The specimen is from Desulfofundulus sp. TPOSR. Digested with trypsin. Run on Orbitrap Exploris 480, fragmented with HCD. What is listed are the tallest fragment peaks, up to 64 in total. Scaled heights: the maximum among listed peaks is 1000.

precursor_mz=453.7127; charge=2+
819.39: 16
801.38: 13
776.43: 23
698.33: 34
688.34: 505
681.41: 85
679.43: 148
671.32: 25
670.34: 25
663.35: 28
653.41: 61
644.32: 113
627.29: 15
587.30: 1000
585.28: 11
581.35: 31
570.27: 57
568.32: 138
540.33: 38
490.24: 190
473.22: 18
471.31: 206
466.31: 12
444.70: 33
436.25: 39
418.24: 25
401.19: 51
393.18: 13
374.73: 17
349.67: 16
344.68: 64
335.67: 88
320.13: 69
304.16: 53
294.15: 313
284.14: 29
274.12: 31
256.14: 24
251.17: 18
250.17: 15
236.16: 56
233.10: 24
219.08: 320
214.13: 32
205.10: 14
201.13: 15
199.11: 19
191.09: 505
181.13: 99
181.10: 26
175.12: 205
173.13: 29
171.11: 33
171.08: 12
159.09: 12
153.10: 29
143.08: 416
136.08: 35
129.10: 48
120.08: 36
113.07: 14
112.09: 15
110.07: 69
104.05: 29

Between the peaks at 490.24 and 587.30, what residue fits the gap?
The gap is 97.06, which matches proline (P), residue mass 97.05.

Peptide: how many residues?
It has 7 residues.

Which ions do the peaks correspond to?
y1+	175.12
y2+	304.16
y3+	490.24
y4+	587.30
y4++	294.15
y5+	688.34
y5++	344.68
y6+	819.39
b2+	219.08
b3+	320.13
y3-NH3+	473.22
y4-NH3+	570.27
y5-H2O+	670.34
y5-NH3+	671.32
y5-H2O++	335.67
y6-H2O+	801.38
y6-H2O++	401.19
a2+	191.09
precursor-H2O++	444.70
internal TP-CO	171.11
internal TP-H2O	181.10
internal TP	199.11
internal MT-CO	205.10
internal MT	233.10
internal PW-CO	256.14
internal PW	284.14
Imm-M	104.05
Imm-R-NH3	112.09
Imm-W	159.09

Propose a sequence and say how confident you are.
1. SMTPWER: high, 99%

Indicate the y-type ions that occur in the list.
y1, y2, y3, y4, y5 and y6.

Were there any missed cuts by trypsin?
None.

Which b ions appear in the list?
b2 and b3.